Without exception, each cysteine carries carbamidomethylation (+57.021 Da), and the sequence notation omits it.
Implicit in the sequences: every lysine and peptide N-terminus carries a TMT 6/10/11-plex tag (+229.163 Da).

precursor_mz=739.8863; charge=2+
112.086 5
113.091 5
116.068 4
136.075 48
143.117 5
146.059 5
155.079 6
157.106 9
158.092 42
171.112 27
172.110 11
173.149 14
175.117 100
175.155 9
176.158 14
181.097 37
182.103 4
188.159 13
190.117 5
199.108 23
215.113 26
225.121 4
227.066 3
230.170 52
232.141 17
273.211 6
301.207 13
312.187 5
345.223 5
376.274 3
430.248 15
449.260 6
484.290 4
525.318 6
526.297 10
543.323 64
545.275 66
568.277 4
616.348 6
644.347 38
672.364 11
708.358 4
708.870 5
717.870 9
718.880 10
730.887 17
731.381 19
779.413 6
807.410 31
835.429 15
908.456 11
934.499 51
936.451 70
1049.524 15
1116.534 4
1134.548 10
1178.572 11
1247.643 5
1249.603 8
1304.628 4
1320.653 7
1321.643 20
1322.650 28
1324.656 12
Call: AEDVYEPTIGR
How sure: 99%
Mods: only the fixed ones
Elemental formula: C62[13C]4H104N15[15N]O22
Intensity explained: 80%
Backbone bonds with an ion: 9 of 10
Observed mass: 1477.758 Da
Peak assignments:
112.09  imm. R-NH3
136.08  imm. Y
143.12  int(IG-CO)
157.11  y1-H2O
158.09  y1-NH3
171.11  int(IG)
175.12  y1
181.10  int(PT-H2O)
199.11  int(PT)
215.11  y2-NH3
230.17  intact tag
232.14  y2
273.21  a1
301.21  b1
345.22  y3
430.25  b2
525.32  y5-H2O
526.30  y5-NH3
543.32  y5
545.28  b3
616.35  a4
644.35  b4
672.36  y6
730.89  precursor-H2O 2+
731.38  precursor-NH3 2+
779.41  a5
807.41  b5
835.43  y7
908.46  a6
934.50  y8
936.45  b6
1049.52  y9
1116.53  b8-H2O
1134.55  b8
1178.57  y10
1247.64  b9

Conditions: EVs isolated from culture medium; proteins extracted with an exosome protein kit, reduced with DTT, alkylated with iodoacetamide, trypsin digested, C18 desalted, TMT labelled, HPLC fractionated, LC-MS/MS, MaxQuant. Recorded for this sample: organism: Haematococcus pluvialis; material: extracellular vesicles from culture medium; treatment: high light (350 µmol/m2/s) and sodium acetate (45 mM) stress; extract: exosome protein extraction kit, tryptic peptides; method: TMT labelling, HPLC fractionation, LC-MS/MS. For digestion, trypsin was used.